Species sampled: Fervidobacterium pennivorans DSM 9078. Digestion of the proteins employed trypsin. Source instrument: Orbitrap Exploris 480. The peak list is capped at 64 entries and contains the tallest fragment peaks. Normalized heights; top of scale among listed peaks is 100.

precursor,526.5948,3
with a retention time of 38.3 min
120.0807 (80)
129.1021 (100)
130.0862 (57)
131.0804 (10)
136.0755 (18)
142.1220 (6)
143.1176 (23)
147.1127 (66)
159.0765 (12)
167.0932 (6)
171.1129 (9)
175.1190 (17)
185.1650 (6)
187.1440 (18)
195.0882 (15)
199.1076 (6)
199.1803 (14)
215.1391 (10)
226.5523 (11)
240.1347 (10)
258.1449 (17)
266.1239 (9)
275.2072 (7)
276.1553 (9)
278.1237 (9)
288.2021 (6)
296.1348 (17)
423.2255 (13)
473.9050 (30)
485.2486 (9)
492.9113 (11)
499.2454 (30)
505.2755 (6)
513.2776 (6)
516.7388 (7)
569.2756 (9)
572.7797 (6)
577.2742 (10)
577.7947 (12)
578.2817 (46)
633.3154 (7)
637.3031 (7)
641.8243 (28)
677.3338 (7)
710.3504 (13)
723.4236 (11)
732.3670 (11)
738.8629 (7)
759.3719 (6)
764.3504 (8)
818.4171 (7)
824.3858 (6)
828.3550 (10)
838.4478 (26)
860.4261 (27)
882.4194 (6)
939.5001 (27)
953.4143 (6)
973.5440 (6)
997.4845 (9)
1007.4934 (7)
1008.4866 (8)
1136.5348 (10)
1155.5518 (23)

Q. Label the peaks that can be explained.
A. y1 +K 147.1127; y2 +E 276.1553; y3 +F 423.2255; y9 2+ 577.7947; y10 2+ +Q 641.8243; y11 2+ +H 710.3504; y11 3+ 473.9050; y12 2+ +G 738.8629; y12 3+ 492.9113; b2 +TG 159.0765; b3 +H 296.1348; b8 2+ 485.2486; b10 +AD 1155.5518; b10 2+ 578.2817; y1-H2O 129.1021; y1-NH3 130.0862; y2-H2O 258.1449; y10-NH3 2+ 633.3154; b3-H2O 278.1237; b10-H2O 2+ 569.2756; a2 131.0804; internal GH-CO 167.0932; internal GH 195.0882; internal HQ 266.1239; Imm-F 120.0807

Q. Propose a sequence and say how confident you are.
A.
* TGHQFRIEADFEK [99%]